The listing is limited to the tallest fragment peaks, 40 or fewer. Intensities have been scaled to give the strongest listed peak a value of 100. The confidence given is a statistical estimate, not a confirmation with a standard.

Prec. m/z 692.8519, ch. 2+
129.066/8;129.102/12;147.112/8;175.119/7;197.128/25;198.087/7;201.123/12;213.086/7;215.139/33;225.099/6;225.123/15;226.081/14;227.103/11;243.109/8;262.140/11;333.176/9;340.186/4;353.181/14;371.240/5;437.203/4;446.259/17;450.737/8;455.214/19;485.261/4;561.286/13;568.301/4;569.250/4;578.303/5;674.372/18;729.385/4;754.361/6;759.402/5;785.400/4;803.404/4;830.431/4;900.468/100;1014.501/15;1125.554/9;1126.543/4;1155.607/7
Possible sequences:
1. EIQNPELDLADK 99%
Mods: none
Chemical formula: C59H97N15O23
Monoisotopic mass: 1383.6882 Da
Precursor mass error: +0.8 ppm
Protein: Ras suppressor protein 1 isoform X1 (LOC412148, A0A7M7GLL7)
Protein positions: 33-44
Measured neutral mass: 1383.689 Da
Fragment matches: 147.112 y(1) | 262.140 y(2) | 333.176 y(3) | 446.259 y(4) | 561.286 y(5) | 674.372 y(6) | 803.404 y(7) | 900.468 y(8) | 450.737 y(8)++ | 1014.501 y(9) | 129.102 y(1)-H2O | 785.400 y(7)-H2O | 1125.554 y(10)-NH3 | 225.123 b(2)-H2O | 353.181 b(3)-H2O | 215.139 a(2) | 227.103 internal PE | 243.109 internal QN | 340.186 internal PEL | 455.214 internal PELD | 568.301 internal PELDL

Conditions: The sample was taken from Apis mellifera. Protease used: trypsin. What were the spectra measured on? Q Exactive.